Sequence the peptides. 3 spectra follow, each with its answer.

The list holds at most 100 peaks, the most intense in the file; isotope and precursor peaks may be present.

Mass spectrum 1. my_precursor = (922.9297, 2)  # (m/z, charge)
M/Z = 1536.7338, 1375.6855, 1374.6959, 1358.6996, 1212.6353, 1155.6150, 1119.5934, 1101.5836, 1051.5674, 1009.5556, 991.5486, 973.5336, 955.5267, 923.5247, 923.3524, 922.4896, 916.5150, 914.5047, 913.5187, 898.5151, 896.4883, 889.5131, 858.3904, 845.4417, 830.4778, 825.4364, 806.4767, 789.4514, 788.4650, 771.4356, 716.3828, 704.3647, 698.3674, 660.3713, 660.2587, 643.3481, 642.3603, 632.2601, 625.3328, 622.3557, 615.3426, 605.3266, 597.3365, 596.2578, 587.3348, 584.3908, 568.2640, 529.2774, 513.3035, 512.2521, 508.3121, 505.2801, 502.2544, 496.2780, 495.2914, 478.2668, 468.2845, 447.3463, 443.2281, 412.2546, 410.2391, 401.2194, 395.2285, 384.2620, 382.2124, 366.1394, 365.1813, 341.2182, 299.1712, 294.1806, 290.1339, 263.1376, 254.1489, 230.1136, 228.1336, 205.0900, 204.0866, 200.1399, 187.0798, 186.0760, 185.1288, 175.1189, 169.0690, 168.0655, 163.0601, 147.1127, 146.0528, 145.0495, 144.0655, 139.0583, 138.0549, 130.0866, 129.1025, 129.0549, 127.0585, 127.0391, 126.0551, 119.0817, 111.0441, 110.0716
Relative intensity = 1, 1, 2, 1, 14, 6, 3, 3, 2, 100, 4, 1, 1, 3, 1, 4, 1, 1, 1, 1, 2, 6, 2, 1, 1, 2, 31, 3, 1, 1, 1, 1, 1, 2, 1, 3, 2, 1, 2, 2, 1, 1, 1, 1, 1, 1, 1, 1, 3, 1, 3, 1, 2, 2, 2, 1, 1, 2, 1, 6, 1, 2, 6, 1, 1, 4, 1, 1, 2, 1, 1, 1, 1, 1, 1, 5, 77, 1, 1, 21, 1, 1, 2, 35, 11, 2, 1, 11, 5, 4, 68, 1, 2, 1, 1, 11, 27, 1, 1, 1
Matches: {"LAN[Glycan:HexNAc2Hex3Fuc1]LTFK": "90%"}
Labelled peaks: y1-H2O = 129.10, oxonium HexNAc fragment = 138.05, oxonium HexNAc fragment isotope = 139.06, oxonium HexNAc fragment = 144.07, y1 = 147.11, oxonium HexNAc-2H2O = 168.07, oxonium HexNAc-2H2O isotope = 169.07, oxonium HexNAc-H2O = 186.08, oxonium HexNAc-H2O isotope = 187.08, internal NL-CO = 200.14, oxonium HexNAc = 204.09, oxonium HexNAc isotope = 205.09, internal NL = 228.13, y2 = 294.18, b3 = 299.17, oxonium HexHexNAc = 366.14, a4 = 384.26, y3 = 395.23, b4 = 412.25, b5-H2O = 495.29, b5-NH3 = 496.28, y4 = 508.31, b5 = 513.30, y5-NH3 = 605.33, y5 = 622.36, b6-H2O = 642.36, b6-NH3 = 643.35, b6 = 660.37, Y0 = 806.48, Y1 = 1009.56, Y1+Fuc = 1155.62, Y2 = 1212.64, Y3 = 1374.70

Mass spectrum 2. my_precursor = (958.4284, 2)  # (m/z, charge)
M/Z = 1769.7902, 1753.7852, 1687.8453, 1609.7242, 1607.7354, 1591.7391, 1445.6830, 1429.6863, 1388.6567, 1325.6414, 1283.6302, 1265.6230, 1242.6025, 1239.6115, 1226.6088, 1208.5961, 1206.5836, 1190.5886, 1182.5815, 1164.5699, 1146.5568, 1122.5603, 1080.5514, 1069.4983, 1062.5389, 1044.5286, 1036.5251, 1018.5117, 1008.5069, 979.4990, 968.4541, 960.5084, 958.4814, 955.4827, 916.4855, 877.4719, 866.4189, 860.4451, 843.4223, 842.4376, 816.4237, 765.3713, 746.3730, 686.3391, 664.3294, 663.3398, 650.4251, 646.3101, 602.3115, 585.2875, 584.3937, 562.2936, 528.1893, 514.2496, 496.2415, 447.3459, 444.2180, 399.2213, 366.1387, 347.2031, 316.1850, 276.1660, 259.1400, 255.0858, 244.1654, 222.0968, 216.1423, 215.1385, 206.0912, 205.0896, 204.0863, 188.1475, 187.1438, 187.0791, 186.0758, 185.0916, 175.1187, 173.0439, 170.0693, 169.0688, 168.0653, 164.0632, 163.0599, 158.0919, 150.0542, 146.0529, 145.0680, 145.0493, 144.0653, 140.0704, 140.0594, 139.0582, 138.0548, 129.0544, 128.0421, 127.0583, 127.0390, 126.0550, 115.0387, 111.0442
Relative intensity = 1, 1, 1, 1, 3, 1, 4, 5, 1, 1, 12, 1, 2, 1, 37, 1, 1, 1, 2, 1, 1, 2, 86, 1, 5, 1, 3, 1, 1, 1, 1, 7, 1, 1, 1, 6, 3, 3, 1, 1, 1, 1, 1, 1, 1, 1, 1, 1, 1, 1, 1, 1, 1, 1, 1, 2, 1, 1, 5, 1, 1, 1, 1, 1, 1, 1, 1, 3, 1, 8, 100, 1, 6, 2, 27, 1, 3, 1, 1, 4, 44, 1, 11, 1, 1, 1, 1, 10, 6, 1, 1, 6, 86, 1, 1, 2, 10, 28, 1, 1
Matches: {"TLTTN[Glycan:HexNAc2Hex3Fuc1]ATR": "90%"}
Labelled peaks: oxonium HexNAc fragment = 138.05, oxonium HexNAc fragment isotope = 139.06, oxonium HexNAc fragment = 144.07, oxonium HexNAc fragment isotope = 145.07, oxonium HexNAc-2H2O = 168.07, oxonium HexNAc-2H2O isotope = 169.07, y1 = 175.12, oxonium HexNAc-H2O = 186.08, oxonium HexNAc-H2O isotope = 187.08, a2 = 187.14, a2 isotope = 188.15, oxonium HexNAc = 204.09, oxonium HexNAc isotope = 205.09, oxonium HexNAc 2nd isotope = 206.09, b2 = 215.14, b2 isotope = 216.14, y2 = 276.17, internal LTT = 316.19, oxonium HexHexNAc = 366.14, oxonium Hex2HexNAc = 528.19, Y0 = 877.47, Y1 = 1080.55, Y1+Fuc = 1226.61, Y2 = 1283.63, Y2+Fuc = 1429.69, Y3 = 1445.68, Y4 = 1607.74, Y5 = 1769.79

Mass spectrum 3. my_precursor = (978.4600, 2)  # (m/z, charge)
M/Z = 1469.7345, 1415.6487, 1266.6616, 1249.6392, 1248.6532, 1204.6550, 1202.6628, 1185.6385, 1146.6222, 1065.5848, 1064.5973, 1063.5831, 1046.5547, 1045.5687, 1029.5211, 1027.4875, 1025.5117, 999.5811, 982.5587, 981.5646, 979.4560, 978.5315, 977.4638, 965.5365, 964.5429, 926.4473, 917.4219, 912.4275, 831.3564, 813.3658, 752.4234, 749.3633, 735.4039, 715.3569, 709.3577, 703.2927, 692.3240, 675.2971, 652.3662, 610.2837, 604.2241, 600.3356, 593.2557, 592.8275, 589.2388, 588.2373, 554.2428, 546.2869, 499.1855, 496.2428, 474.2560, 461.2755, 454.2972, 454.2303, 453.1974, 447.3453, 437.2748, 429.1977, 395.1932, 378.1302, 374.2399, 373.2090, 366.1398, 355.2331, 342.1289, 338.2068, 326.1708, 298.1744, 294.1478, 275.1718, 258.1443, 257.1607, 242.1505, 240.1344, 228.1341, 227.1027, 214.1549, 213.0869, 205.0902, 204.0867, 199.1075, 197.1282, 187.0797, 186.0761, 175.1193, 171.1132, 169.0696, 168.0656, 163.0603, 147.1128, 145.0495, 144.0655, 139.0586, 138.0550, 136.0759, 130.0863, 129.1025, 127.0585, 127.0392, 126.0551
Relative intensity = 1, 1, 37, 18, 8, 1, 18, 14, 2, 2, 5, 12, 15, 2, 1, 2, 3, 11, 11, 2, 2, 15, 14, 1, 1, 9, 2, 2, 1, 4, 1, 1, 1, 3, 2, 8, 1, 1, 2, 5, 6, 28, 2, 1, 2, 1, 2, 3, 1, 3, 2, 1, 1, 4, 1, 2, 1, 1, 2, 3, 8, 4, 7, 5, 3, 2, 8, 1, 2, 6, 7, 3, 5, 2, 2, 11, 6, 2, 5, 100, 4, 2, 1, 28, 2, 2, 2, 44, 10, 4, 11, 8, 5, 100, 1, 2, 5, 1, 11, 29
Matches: {"QLLVNTTM[Oxidation]K plus an N-glycan near 892 Da; its composition is open": "90%"}
Labelled peaks: y1-H2O = 129.10, y1-NH3 = 130.09, oxonium HexNAc fragment = 138.06, oxonium HexNAc fragment isotope = 139.06, oxonium HexNAc fragment = 144.07, y1 = 147.11, oxonium HexNAc-2H2O = 168.07, oxonium HexNAc-2H2O isotope = 169.07, oxonium HexNAc-H2O = 186.08, oxonium HexNAc-H2O isotope = 187.08, oxonium HexNAc = 204.09, oxonium HexNAc isotope = 205.09, a2 = 214.15, b2 = 242.15, y2 = 294.15, b3-NH3 = 338.21, b3 = 355.23, oxonium HexHexNAc = 366.14, y3 = 395.19, b4 = 454.30, y4 = 496.24, y5-CH4SO = 546.29, y5-NH3 = 593.26, y5 = 610.28, b6-NH3 = 652.37, y6 = 709.36, b7-H2O = 752.42, Y0 = 1063.58, Y1 = 1266.66

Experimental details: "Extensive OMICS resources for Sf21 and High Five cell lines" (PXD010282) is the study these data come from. Species listed for the study: Spodoptera frugiperda and Trichoplusia ni. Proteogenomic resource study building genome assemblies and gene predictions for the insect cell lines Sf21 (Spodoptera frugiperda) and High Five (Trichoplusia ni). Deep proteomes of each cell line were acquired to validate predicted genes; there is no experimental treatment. Digestion: trypsin. The peak lists were processed by MaxQuant, which moves fragments of known charge to their 1+ m/z.